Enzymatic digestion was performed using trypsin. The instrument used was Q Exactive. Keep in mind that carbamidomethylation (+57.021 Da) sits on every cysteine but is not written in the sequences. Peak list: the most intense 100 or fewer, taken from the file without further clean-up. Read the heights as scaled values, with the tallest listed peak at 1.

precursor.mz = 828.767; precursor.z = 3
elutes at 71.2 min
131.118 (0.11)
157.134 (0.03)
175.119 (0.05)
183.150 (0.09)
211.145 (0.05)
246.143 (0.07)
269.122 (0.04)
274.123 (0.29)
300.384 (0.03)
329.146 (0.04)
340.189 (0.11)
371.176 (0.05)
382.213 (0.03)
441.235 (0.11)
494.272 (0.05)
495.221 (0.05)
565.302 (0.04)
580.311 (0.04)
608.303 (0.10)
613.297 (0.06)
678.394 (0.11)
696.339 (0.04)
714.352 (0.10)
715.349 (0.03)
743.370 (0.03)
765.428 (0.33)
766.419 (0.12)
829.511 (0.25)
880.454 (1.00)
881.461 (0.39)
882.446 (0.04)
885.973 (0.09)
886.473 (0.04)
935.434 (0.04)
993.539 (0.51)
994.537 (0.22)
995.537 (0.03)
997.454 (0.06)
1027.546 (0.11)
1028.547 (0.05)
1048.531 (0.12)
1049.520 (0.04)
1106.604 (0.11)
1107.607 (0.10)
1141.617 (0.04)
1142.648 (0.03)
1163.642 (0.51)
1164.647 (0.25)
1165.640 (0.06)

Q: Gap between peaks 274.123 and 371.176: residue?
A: Here the gap is 97.053, a match for proline (P) with its residue mass of 97.053.

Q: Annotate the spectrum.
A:
- 175.119: y1+ +R
- 494.272: y4+ +TFA
- 678.394: y6+ +LA
- 765.428: y7+ +S
- 880.454: y8+ +N(deam)
- 993.539: y9+ +I
- 1163.642: y11+ +GL
- 885.973: y17++
- 274.123: b2+ +IC
- 371.176: b3+ +P
- 613.297: b5+ +IE
- 714.352: b6+ +T
- 696.339: b6-H2O+
- 183.150: int. PI-CO
- 211.145: int. PI
- 269.122: int. GPN
- 340.189: int. PIE
- 441.235: int. PIET
- 495.221: int. PEGPN
- 608.303: int. PEGPNI
- 715.349: b6+ isotope
- 881.461: y8+ isotope
- 886.473: y17++ isotope
- 994.537: y9+ isotope
- 995.537: y9+ 2nd isotope
- 1164.647: y11+ isotope

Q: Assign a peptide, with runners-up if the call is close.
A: ICPIETPEGPNIGLIN(deam)SLATFAR
Reliability: 0.98
Close rivals: -

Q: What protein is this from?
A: DNA-directed RNA polymerase subunit beta (rpoB, Q57CP8), residues 568 to 590.

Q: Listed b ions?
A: b2, b3, b5 and b6.

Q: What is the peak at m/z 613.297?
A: m/z 613.297: b5+, the first 5 residues (ICPIE), charge 1+.

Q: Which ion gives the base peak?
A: m/z 880.454 = y8+; the last 8 residues (NSLATFAR), charge 1+.